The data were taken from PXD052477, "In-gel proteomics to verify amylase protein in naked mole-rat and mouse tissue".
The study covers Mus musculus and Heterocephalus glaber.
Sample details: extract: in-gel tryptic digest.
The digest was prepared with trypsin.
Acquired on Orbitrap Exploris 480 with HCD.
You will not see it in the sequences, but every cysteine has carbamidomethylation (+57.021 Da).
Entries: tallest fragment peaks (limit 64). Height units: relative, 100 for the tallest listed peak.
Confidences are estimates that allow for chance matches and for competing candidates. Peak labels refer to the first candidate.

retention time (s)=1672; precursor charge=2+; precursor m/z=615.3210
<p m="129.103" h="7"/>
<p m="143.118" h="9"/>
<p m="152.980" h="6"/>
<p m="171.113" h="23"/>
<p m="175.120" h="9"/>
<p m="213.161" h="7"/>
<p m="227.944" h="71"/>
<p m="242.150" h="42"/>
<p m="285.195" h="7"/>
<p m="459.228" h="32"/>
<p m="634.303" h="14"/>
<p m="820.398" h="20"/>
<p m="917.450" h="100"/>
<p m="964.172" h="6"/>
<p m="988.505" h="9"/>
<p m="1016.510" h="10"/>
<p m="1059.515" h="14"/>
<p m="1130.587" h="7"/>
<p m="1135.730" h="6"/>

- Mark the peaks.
  y1: 175.120
y5: 634.303
y7: 820.398
y8: 917.450
y8^2: 459.228
y9: 988.505
y10: 1059.515
b2: 171.113
b3: 242.150
a2: 143.118

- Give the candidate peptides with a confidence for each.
  VAAAPSVCEAVR
Probability correct: 0.99

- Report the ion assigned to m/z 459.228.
  m/z 459.228 is identified as y8^2, representing the last 8 residues (PSVCEAVR), charge 2+.

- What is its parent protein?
  Glucokinase regulatory protein (Gckr, A0AAX6NXM7, Heterocephalus glaber), residues 594 to 605 (other genes whose proteins hold it: 1).

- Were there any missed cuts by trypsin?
  None present.

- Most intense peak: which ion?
  Ion y8 is the peak at m/z 917.450: the last 8 residues (PSVCEAVR), charge 1+.